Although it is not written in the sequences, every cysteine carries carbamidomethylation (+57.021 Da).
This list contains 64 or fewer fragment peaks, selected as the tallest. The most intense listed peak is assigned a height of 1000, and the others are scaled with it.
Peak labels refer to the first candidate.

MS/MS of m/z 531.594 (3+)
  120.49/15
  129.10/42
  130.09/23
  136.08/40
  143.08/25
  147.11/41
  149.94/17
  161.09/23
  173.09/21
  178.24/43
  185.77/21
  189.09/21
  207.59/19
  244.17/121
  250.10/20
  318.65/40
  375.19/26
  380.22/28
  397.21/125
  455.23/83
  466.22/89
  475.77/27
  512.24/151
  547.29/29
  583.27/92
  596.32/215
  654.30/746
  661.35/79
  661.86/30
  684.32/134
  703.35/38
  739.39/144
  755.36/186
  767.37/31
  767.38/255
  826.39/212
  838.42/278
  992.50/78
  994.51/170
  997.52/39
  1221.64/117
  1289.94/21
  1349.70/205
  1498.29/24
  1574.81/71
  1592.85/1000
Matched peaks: 147.11: y1+ +K, 397.21: y3+ +SY, 512.24: y4+ +N(deam), 583.27: y5+ +A, 684.32: y6+ +T, 755.36: y7+ +A, 826.39: y8+ +A, 189.09: b2+ +ST, 654.30: b6+, 767.38: b7+ +I, 838.42: b8+ +A, 455.23: b9++ +A, 129.10: y1-H2O+, 130.09: y1-NH3+, 318.65: b6-H2O++, 375.19: b7-H2O++, 992.50: b10-H2O+, 161.09: a2+, 739.39: a7+, 143.08: int. AA, 173.09: int. AT, 466.22: int. GRHD, 136.08: imm(Y)
Suggested sequence: STGRHDIAATAN(deam)SYK
Certainty: 99%
PTMs: deamidation on N12
Chemical formula: C66H105N21O25
Bond coverage: 9 of 14
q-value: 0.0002

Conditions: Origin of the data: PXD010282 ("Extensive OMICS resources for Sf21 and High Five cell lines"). The study covers Spodoptera frugiperda and Trichoplusia ni. Conditions of this sample: strain: High Five; material: cells; extract: tryptic peptides, high pH reversed-phase prefractionated; method: MaxQuant Andromeda peak list, HCD FTMS. The peptides result from digestion with trypsin. Where isotope peaks gave a fragment's charge, it was converted to its singly charged m/z.